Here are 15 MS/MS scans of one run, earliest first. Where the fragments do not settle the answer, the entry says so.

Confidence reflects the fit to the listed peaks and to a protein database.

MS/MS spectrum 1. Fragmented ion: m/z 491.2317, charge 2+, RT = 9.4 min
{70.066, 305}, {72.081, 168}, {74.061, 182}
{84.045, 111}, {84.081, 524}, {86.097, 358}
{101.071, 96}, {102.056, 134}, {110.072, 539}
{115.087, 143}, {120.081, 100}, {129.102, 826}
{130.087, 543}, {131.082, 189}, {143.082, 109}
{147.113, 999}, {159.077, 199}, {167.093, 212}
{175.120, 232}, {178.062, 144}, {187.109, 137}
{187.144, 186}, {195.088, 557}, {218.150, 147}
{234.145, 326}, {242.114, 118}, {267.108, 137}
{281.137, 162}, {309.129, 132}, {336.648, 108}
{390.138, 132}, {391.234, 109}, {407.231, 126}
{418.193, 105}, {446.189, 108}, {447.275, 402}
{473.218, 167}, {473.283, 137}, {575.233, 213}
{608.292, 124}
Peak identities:
* 147.113 = y1 +K
* 407.231 = y3 +P[Oxidation]F
* 309.129 = b4
* 446.189 = b5 +H
* 575.233 = b6 +E
* 129.102 = y1-H2O
* 130.087 = y1-NH3
* 281.137 = a4
* 418.193 = a5
* 70.066 = imm P
* 84.045 = imm E-H2O
* 84.081 = imm K-NH3
* 102.056 = imm E
* 110.072 = imm H
* 120.081 = imm F
Peptide candidates:
  GGGHHEP[Oxidation]FK	60%

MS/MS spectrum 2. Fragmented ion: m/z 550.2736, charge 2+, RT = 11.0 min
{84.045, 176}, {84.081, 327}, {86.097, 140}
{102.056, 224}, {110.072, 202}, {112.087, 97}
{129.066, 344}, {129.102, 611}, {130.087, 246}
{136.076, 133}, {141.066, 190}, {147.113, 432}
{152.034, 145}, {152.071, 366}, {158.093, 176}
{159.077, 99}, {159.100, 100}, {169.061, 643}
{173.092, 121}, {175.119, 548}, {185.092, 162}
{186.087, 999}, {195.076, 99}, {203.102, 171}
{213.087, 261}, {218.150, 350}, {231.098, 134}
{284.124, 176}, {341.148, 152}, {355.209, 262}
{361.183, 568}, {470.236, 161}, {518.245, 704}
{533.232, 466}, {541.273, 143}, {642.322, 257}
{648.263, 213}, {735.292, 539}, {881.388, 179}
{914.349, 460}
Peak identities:
* 147.113 = y1 +K
* 218.150 = y2 +A
* 355.209 = y3 +H
* 470.236 = y4 +N[Deamidated]
* 541.273 = y5 +A
* 642.322 = y6 +T
* 231.098 = b2 +ET
* 129.102 = y1-H2O
* 130.087 = y1-NH3
* 213.087 = b2-H2O
* 284.124 = b3-H2O
* 341.148 = b4-H2O
* 102.056 = a1
* 203.102 = a2
* 84.045 = imm E-H2O
* 84.081 = imm K-NH3
* 110.072 = imm H
Peptide candidates:
  ETAGVTAN[Deamidated]HAK	99%

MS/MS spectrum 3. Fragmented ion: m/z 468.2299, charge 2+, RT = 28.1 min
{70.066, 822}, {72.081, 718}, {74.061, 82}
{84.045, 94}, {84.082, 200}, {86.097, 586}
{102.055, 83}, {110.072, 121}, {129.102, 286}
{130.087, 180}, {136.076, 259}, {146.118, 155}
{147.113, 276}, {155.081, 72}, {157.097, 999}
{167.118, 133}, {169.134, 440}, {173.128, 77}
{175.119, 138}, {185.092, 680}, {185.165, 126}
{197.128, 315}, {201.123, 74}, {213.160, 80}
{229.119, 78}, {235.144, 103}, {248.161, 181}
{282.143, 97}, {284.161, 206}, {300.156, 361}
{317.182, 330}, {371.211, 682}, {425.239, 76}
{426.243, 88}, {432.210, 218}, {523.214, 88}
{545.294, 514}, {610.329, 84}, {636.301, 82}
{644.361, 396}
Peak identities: nothing assigned
Peptide candidates: no reliable match

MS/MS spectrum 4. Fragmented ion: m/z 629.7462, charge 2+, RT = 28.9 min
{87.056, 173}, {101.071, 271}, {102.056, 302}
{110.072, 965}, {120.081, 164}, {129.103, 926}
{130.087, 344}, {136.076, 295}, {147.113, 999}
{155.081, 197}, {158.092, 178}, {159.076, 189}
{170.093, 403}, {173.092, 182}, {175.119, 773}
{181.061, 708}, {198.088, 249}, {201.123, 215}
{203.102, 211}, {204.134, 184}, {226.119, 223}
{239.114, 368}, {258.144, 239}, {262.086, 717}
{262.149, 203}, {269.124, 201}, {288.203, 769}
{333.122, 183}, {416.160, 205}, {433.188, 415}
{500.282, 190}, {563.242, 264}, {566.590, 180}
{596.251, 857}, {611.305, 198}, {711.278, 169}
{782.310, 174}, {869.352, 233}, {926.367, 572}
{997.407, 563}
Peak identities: nothing assigned
Peptide candidates: no peptide assigned

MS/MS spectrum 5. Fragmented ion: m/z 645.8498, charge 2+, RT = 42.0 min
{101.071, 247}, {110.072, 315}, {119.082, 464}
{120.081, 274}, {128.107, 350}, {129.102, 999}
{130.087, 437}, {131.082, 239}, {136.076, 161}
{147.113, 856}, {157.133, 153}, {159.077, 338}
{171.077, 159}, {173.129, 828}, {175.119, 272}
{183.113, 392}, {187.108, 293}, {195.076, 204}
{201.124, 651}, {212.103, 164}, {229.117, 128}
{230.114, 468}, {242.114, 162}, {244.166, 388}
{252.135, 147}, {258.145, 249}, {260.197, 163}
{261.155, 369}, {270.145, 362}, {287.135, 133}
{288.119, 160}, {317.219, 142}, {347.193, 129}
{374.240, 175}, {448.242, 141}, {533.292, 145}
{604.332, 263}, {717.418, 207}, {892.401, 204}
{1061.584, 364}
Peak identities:
* 147.113 = y1 +K
* 260.197 = y2 +L
* 317.219 = y3 +G
* 533.292 = y5 +SE
* 604.332 = y6 +A
* 717.418 = y7 +I
* 1061.584 = y10 +GTK[Carboxymethyl]
* 230.114 = b2 +TQ
* 287.135 = b3 +G
* 129.102 = y1-H2O
* 130.087 = y1-NH3
* 212.103 = b2-H2O
* 288.119 = int. ASE
* 101.071 = imm Q
Peptide candidates:
  TQGTK[Carboxymethyl]IASEGLK	75%

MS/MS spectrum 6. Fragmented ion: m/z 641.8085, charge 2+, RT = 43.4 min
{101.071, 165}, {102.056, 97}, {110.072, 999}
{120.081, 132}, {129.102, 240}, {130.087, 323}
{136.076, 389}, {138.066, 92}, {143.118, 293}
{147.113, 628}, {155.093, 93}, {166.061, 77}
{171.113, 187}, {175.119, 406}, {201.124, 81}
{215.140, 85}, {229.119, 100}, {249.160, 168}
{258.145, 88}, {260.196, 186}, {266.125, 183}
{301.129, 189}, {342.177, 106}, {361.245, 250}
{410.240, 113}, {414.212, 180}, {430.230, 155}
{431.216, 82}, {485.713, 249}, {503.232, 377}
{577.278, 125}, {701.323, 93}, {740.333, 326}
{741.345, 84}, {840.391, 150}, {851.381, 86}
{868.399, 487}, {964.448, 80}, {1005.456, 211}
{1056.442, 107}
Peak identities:
* 175.119 = y1 +R
* 577.278 = y4 +C[Carbamidomethyl]LE
* 740.333 = y5 +Y
* 868.399 = y6 +Q
* 1005.456 = y7 +H
* 503.232 = y7++
* 414.212 = b3 +IYH
* 249.160 = a2
* 266.125 = int. HQ
* 301.129 = int. YH
* 101.071 = imm Q
* 102.056 = imm E
* 110.072 = imm H
* 136.076 = imm Y
Peptide candidates:
  IYHQYC[Carbamidomethyl]LER with an M+1 precursor	99%

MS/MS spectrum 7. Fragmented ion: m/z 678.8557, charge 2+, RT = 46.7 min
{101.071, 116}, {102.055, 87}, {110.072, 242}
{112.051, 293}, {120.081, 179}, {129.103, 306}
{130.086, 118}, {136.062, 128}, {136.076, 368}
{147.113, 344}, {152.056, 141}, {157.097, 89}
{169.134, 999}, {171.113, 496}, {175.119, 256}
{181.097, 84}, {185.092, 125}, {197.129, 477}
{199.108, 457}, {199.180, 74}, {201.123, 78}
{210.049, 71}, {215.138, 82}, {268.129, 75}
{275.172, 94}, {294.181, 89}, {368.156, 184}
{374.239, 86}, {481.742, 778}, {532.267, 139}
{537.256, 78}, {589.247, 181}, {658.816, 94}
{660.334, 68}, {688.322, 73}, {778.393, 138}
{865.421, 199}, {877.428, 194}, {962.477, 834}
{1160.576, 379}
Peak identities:
* 147.113 = y1 +K
* 275.172 = y2 +Q
* 374.239 = y3 +V
* 778.393 = y7
* 865.421 = y8 +S
* 962.477 = y9 +P
* 481.742 = y9++
* 532.267 = y10++ +T
* 1160.576 = y11 +P
* 197.129 = b2 +PV
* 294.181 = b3 +P
* 129.103 = y1-H2O
* 130.086 = y1-NH3
* 169.134 = a2
* 157.097 = int. PS-CO
* 171.113 = int. PT-CO
* 181.097 = int. PT-H2O
* 185.092 = int. PS
* 199.108 = int. PT
* 589.247 = int. PSTSTD
* 101.071 = imm Q
Peptide candidates:
  PVPTPSTSTDVQK	99%

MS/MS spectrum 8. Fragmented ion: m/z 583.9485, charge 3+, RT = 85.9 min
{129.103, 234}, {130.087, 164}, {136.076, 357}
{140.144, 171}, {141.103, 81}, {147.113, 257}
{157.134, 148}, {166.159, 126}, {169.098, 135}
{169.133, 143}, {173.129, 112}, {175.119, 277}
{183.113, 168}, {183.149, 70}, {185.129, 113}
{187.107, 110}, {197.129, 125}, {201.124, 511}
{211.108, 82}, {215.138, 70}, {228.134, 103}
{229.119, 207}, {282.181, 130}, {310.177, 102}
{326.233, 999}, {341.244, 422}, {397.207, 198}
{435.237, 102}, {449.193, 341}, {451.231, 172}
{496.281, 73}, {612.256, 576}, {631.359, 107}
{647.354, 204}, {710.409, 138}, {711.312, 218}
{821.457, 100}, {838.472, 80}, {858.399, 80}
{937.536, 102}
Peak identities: nothing assigned
Peptide candidates: unidentified

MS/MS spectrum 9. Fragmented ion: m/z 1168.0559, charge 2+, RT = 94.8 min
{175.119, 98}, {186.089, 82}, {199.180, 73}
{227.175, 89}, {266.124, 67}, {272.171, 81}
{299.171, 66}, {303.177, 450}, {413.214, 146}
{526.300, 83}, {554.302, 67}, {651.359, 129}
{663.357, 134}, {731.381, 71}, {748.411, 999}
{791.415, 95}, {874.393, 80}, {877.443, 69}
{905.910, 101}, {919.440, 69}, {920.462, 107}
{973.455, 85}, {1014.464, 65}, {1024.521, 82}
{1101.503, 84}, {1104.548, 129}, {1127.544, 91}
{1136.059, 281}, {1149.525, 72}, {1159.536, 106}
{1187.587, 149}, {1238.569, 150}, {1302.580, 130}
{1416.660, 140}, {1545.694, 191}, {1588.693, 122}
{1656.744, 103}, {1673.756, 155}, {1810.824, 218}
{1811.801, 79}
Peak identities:
* 175.119 = y1 +R
* 303.177 = y2 +Q
* 227.175 = b2 +LI
* 973.455 = y8-CH4SO
* 1101.503 = y9-CH4SO
* 1238.569 = y10-CH4SO
* 199.180 = a2
Peptide candidates:
  LIYESQNAIHQVM[Oxidation]QNMDQR with an M+1 precursor	50%
  LIYESQNAIH[Oxidation]QVMQNMDQR with an M+1 precursor	20%
  LIYESQNAIHQVMQNM[Oxidation]DQR with an M+1 precursor	15%

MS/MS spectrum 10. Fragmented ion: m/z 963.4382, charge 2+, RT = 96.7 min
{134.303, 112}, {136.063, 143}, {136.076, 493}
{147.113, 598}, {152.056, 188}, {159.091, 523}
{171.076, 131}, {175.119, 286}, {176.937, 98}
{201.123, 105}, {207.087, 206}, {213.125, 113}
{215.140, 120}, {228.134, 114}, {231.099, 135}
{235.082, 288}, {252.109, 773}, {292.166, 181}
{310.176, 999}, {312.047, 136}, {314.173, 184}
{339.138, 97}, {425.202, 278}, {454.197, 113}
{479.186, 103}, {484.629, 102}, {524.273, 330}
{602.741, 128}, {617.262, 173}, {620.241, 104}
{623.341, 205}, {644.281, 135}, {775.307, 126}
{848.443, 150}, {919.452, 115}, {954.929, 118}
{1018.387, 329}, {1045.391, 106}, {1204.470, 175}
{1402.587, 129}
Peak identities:
* 147.113 = y1 +K
* 310.176 = y2 +Y
* 425.202 = y3 +D
* 524.273 = y4 +V
* 623.341 = y5 +V
* 252.109 = b2 +HN
* 339.138 = b3 +S
* 775.307 = b7
* 1018.387 = b9 +NE
* 1204.470 = b10 +W
* 602.741 = b10++
* 1402.587 = b12 +VV
* 292.166 = y2-H2O
* 235.082 = b2-NH3
* 954.929 = p-NH3++
* 314.173 = int. VVD
* 136.076 = imm Y
* 159.091 = imm W
Peptide candidates:
  HNSGTYN[Deamidated]NEWVVVDYK	85%
  HNSGTYNN[Deamidated]EWVVVDYK	5%

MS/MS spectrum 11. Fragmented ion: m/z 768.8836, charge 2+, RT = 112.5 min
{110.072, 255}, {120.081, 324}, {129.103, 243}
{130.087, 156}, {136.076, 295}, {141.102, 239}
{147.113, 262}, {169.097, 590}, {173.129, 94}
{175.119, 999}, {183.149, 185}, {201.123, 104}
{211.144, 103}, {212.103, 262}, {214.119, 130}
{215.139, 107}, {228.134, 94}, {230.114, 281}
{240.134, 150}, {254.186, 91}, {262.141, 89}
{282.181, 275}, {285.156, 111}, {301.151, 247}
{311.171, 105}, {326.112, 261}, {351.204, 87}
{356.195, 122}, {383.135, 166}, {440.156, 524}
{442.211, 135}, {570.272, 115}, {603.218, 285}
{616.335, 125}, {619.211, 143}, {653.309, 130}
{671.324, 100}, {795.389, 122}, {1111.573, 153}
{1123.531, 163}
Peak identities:
* 147.113 = y1 +K
* 262.141 = y2 +D
* 795.389 = y7
* 1123.531 = y10 +NDV
* 230.114 = b3 +ASA
* 301.151 = b4 +A
* 129.103 = y1-H2O
* 130.087 = y1-NH3
* 212.103 = b3-H2O
* 120.081 = imm F
Peptide candidates:
  ASAAINDVFTDAVDK	90%

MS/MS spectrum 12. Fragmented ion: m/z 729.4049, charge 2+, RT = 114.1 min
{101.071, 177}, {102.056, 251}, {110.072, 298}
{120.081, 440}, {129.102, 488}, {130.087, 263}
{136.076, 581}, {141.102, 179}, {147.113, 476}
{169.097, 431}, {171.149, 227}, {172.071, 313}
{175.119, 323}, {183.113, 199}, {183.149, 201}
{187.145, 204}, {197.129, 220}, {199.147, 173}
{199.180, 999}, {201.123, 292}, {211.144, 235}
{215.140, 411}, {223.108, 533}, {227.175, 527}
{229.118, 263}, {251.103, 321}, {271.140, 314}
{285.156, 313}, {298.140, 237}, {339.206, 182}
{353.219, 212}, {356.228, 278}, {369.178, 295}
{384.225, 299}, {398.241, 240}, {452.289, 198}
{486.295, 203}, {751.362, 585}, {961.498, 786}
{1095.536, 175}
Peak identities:
* 147.113 = y1 +K
* 751.362 = y7
* 961.498 = y9 +PL
* 227.175 = b2 +II
* 398.241 = b4 +GN
* 129.102 = y1-H2O
* 130.087 = y1-NH3
* 199.180 = a2
* 271.140 = int. GNV
* 285.156 = int. IGN
* 384.225 = int. IGNV
* 102.056 = imm E
* 136.076 = imm Y
Peptide candidates:
  IIGNVPLP[Oxidation]AEAYGK	35%

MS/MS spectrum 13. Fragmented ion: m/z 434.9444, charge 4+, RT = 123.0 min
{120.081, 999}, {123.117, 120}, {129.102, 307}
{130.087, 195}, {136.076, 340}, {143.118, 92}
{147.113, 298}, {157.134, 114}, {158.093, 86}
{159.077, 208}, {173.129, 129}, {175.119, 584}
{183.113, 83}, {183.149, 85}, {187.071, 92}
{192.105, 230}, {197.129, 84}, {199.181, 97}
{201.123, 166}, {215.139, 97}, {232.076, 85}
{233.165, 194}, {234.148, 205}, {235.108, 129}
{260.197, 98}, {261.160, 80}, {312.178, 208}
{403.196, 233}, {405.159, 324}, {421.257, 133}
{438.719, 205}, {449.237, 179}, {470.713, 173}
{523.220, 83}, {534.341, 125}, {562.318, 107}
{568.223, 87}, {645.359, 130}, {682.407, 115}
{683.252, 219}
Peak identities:
* 175.119 = y1 +R
* 312.178 = y2 +H
* 449.237 = y3 +H
* 562.318 = y4 +L
* 470.713 = y7++ +AC[Carbamidomethyl]M[Oxidation]
* 405.159 = b3 +C[Carbamidomethyl]PF
* 568.223 = b4 +Y
* 683.252 = b5 +D
* 158.093 = y1-NH3
* 645.359 = y5-CH4SO
* 438.719 = y7-CH4SO++
* 232.076 = int. AC[Carbamidomethyl]
* 523.220 = int. PFYD
* 120.081 = imm F
* 136.076 = imm Y
Peptide candidates:
  C[Carbamidomethyl]PFYDIAC[Carbamidomethyl]M[Oxidation]LHHR with an M+1 precursor	99%

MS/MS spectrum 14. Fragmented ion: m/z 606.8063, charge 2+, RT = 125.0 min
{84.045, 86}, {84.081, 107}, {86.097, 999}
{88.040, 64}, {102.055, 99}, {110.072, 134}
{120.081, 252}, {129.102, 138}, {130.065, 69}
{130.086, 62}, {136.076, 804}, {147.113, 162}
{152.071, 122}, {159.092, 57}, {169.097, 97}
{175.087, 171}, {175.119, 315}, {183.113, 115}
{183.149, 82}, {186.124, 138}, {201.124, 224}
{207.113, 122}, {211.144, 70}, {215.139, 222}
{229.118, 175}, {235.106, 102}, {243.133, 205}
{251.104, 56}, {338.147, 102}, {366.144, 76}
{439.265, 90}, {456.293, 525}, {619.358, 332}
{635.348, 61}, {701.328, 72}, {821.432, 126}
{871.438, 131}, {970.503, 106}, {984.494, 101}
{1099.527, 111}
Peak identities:
* 175.119 = y1 +R
* 456.293 = y4 +PAI
* 619.358 = y5 +Y
* 821.432 = y6 +W[Oxidation]
* 984.494 = y7 +Y
* 1099.527 = y8 +D
* 229.118 = b2 +LD
* 439.265 = y4-NH3
* 201.124 = a2
* 169.097 = int. PA
* 366.144 = int. YW[Oxidation]
* 86.097 = imm L/I
* 88.040 = imm D
* 136.076 = imm Y
* 159.092 = imm W
Peptide candidates:
  LDYW[Oxidation]YPAIR	75%

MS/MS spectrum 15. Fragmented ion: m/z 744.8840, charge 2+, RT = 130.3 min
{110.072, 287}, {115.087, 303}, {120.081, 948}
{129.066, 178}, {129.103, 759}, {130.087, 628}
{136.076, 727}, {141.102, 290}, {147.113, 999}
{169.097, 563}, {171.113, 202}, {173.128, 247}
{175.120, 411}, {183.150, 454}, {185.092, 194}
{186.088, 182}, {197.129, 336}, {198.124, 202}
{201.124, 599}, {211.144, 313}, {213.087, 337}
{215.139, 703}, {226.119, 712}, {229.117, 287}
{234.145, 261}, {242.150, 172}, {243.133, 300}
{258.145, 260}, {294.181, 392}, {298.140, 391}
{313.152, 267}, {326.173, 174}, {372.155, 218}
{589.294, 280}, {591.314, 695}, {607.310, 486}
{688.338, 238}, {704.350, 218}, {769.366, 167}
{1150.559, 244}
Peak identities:
* 147.113 = y1 +K
* 294.181 = y2 +F
* 607.310 = y5 +P[Oxidation]AE
* 1150.559 = y10
* 688.338 = y12++ +PQ
* 211.144 = b2 +LP
* 769.366 = b7
* 129.103 = y1-H2O
* 130.087 = y1-NH3
* 589.294 = y5-H2O
* 183.150 = a2
* 313.152 = int. PQS
* 120.081 = imm F
Peptide candidates:
  LPQSLDDIP[Oxidation]AEFK	70%

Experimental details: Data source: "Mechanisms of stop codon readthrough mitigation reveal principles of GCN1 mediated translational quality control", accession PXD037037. Organisms in this study: Caenorhabditis elegans and Homo sapiens. Cleavage enzyme: trypsin. Measured on Q Exactive HF (HCD).